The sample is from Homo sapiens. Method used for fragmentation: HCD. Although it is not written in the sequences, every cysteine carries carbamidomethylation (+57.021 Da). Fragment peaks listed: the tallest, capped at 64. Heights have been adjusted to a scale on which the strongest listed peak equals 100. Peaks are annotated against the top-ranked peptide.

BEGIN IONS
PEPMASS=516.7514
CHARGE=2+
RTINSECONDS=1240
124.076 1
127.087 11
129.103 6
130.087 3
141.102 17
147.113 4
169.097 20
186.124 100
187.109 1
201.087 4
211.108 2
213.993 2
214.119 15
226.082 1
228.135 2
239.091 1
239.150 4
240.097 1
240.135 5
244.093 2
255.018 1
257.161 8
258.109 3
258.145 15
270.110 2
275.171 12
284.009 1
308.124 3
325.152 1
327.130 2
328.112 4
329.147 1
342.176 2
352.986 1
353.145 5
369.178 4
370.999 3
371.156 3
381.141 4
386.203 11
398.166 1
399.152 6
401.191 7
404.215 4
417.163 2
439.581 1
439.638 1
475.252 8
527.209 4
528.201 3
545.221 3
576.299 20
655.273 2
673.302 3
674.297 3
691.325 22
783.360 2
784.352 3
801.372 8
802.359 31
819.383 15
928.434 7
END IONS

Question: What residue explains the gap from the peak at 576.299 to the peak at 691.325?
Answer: The gap is 115.026, which matches aspartate (D), residue mass 115.027.

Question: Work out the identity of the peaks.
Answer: y1 147.113, y2 275.171, y3 404.215, y4 475.252, y5 576.299, y6 691.325, y7 819.383, b2 214.119, b3 342.176, y1-H2O 129.103, y1-NH3 130.087, y2-H2O 257.161, y2-NH3 258.145, y3-H2O 386.203, y6-NH3 674.297, y7-H2O 801.372, y7-NH3 802.359, y7-H2O²⁺ 401.191, b3-NH3 325.152, a2 186.124, internal-AE 201.087, internal-VQ 228.135, internal-EQ-H2O 240.097, internal-QD 244.093, internal-EQ 258.109, internal-AEQ 329.147, internal-DTAE 417.163

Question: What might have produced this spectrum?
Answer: NVQDTAEQK 99%

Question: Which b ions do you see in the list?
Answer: b2 and b3.